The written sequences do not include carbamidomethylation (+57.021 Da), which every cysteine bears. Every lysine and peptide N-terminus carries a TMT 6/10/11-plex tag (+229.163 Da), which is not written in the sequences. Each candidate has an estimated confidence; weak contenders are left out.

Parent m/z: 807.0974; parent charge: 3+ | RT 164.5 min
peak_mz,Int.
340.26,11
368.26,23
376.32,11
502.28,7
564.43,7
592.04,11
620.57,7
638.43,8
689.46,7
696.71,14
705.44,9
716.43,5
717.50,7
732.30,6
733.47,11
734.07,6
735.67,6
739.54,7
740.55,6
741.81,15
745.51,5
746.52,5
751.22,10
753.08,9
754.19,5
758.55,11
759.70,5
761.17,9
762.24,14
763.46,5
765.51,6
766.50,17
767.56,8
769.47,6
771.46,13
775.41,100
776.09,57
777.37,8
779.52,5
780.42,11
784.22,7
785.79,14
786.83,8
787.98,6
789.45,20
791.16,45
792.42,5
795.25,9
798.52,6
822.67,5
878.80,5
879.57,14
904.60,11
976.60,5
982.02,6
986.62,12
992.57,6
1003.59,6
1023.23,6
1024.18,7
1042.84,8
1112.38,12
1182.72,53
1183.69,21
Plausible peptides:
1. TPSDQPVDIGTSLIQDM[Oxidation]K: 0.90
Modified residues: oxidation on M17
Calculated monoisotopic mass: 2418.2718 Da
Error: -0.6 ppm
Matched intensity: 25%
Cleavages seen: 8 of 17
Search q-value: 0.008
Source protein: Leucine-zipper-like transcriptional regulator 1 (Lztr1, Q9CQ33)
Location: 636-653
Precursor neutral mass: 2418.270 Da
Stretches of unproven order: T1-Q5, P6-V7, D8-I9, G10-S12, D16-M17
Fragment matches:
ion	m/z
y1	376.32
y3	638.43
y4	766.50
y5	879.57
y6	992.57
y11++	733.47
b5	758.55
b9	1182.72
b9++	592.04
b12-H2O++	705.44
b13-H2O++	762.24
b5 isotope	759.70
y4 isotope	767.56
b9 isotope	1183.69

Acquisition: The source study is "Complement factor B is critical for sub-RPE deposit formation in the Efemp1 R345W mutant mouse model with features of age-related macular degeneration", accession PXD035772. Sample: Mus musculus. The digestion used trypsin. Mass spectrometer Orbitrap Fusion Lumos, fragmentation CID. Expect fragment mass errors of up to 0.5 m/z.